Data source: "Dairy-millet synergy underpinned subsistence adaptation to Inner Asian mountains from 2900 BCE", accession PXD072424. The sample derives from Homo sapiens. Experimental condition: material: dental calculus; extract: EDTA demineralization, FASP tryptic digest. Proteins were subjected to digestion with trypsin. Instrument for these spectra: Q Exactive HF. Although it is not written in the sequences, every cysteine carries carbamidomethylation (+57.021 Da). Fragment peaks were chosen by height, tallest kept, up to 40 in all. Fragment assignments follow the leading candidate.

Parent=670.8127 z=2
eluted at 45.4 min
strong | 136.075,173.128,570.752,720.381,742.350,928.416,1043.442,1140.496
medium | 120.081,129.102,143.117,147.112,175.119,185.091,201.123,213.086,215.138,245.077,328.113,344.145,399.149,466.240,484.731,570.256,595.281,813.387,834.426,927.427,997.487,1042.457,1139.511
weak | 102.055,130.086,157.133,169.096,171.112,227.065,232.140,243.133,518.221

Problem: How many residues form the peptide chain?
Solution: Peptide length = 12 residues.

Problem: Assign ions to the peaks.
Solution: y1 175.119; y2 232.140; y4 466.240; y5 595.281; y6 742.350; y7 813.387; y8 928.416; y9 1043.442; y10 1140.496; y10++ 570.752; b2 201.123; a2 173.128; internal PD-CO 185.091; internal PD 213.086; internal PDN[Deamidated] 328.113; internal PDN[Deamidated]A 399.149; immonium F 120.081

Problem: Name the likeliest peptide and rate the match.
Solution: SIPDN[Deamidated]AFQ[Deamidated]SFGR 0.98

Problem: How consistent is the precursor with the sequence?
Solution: Against the calculated m/z of 670.8095, the error is +4.8 ppm.

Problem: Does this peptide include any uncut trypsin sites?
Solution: Missed cleavages: none.

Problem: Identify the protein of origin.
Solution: Chondroadherin (CHAD, O15335), residues 233 to 244.

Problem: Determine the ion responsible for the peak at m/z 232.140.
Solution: Peak at m/z 232.140, assigned y2: the last 2 residues (GR), charge 1+.